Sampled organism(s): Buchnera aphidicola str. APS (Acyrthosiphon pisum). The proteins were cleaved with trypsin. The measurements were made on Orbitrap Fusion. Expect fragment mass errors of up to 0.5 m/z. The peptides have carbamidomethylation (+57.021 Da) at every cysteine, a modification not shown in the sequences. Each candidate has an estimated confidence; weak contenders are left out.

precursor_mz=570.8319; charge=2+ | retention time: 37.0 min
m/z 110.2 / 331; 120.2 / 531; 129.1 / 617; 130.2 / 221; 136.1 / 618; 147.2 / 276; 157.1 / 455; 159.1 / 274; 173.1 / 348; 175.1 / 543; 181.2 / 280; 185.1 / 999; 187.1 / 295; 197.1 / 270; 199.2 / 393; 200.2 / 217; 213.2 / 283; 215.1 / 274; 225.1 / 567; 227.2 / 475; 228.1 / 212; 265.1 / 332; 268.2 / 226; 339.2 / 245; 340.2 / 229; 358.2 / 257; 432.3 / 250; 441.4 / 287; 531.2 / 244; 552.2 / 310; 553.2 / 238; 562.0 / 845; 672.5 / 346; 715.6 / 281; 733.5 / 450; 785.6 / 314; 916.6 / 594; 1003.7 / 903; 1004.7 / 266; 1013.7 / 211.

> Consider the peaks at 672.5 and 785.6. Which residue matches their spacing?
Between the peaks lies a gap of 113.1, matching leucine or isoleucine (L/I), for which the residue mass is 113.1.

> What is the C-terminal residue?
R, arginine.

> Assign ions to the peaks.
175.1 -> y1 | 672.5 -> y6 | 785.6 -> y7 | 916.6 -> y8 | 1003.7 -> y9 | 225.1 -> b2 | 157.1 -> y1-H2O | 215.1 -> y2-NH3 | 339.2 -> b3-NH3 | 197.1 -> a2 | 441.4 -> y4-NH3 or a4 | 562.0 -> precursor-H2O^2 | 1004.7 -> y9 isotope

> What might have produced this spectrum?
HSMLTIILGR
Match confidence: 99%
Other candidates: none in contention

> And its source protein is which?
Uncharacterized membrane protein BU139 (BU139, P57239), residues 108 to 117.

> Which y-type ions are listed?
y1, y6, y7, y8 and y9.

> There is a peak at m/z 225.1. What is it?
The ion b2 accounts for m/z 225.1: the first 2 residues (HS), charge 1+.

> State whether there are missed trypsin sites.
Missed cleavages: none.